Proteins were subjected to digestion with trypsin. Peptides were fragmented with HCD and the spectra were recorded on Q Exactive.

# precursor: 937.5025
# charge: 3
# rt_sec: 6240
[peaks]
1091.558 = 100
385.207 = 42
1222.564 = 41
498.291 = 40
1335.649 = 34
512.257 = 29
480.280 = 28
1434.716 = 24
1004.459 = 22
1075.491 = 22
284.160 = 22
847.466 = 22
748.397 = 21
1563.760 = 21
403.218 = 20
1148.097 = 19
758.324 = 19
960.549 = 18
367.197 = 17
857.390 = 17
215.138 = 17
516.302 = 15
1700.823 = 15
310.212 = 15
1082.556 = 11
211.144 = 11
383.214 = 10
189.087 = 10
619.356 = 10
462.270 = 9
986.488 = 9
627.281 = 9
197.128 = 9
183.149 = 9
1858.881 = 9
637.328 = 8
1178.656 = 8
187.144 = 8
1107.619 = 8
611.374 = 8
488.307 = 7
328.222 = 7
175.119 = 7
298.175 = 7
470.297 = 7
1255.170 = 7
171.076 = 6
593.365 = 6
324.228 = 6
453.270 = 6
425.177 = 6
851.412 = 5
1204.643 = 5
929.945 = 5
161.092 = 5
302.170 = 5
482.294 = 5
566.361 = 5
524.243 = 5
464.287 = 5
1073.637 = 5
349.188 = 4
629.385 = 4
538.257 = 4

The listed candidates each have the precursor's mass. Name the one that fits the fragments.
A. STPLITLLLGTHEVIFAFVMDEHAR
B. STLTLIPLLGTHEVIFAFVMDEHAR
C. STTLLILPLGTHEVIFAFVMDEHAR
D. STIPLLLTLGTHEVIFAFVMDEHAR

B - STLTLIPLLGTHEVIFAFVMDEHAR. Matches (b and y ions) = 18 for A, 26 for B, 24 for C and 20 for D.

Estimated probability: 99%
Peak labels: 175.119 is y1, 383.214 is y3, 512.257 is y4, 627.281 is y5, 758.324 is y6, 857.390 is y7, 1004.459 is y8, 1075.491 is y9, 538.257 is y9++, 1222.564 is y10, 1335.649 is y11, 1434.716 is y12, 1563.760 is y13, 1700.823 is y14, 1858.881 is y16, 929.945 is y16++, 986.488 is y17++, 1091.558 is y19++, 1148.097 is y20++, 1204.643 is y21++, 1255.170 is y22++, 189.087 is b2, 302.170 is b3, 403.218 is b4, 516.302 is b5, 629.385 is b6, 1082.556 is y19-H2O++, 171.076 is b2-H2O, 284.160 is b3-H2O, 385.207 is b4-H2O, 498.291 is b5-H2O, 611.374 is b6-H2O, 161.092 is a2, 488.307 is a5, 183.149 is internal-IP-CO, 187.144 is internal-TL-CO, 197.128 is internal-TL-H2O, 211.144 is internal-IP, 215.138 is internal-TL, 310.212 is internal-LTL-H2O, 324.228 is internal-LIP, 328.222 is internal-LTL, 425.177 is internal-GTHE, 482.294 is internal-PLLGT, 619.356 is internal-PLLGTH